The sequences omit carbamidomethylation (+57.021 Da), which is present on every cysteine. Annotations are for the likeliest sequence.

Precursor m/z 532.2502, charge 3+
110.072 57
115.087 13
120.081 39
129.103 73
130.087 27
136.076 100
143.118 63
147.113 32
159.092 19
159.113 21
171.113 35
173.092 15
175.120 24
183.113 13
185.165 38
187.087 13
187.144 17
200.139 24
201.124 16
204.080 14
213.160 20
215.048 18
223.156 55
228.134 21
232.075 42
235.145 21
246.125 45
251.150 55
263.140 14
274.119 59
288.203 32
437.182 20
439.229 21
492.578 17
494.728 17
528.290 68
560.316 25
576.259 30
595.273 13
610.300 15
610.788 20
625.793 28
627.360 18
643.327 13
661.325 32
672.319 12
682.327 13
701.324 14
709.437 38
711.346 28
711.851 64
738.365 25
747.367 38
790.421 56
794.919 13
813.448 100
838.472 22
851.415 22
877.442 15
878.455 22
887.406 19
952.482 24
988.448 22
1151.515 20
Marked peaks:
110.07	Imm-H
129.10	y1-H2O
130.09	y1-NH3
136.08	Imm-Y
147.11	y1
159.09	Imm-W
204.08	a2
232.08	b2
494.73	y8++
576.26	y9++
625.79	y10++
682.33	y11++
701.32	y6
887.41	y7
988.45	y8
1151.52	y9
Putative IDs:
1) ACIVYTWDHQSSK 0.99
PTMs: only the fixed ones
Elemental formula: C70H103N19O22S
Calculated mass: 1593.7246 Da
Explained intensity: 27%
Bonds covered: 7 of 12
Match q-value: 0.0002
Species: Saccharomyces cerevisiae

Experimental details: The analysed material came from Saccharomyces cerevisiae. The sample: treatment: anti-FLAG pull-down (bait Xrn1-FLAG); extract: SDS-PAGE in-gel tryptic digest. Enzyme used for proteolysis: trypsin. Fragmentation was carried out by HCD, with Q Exactive as the instrument.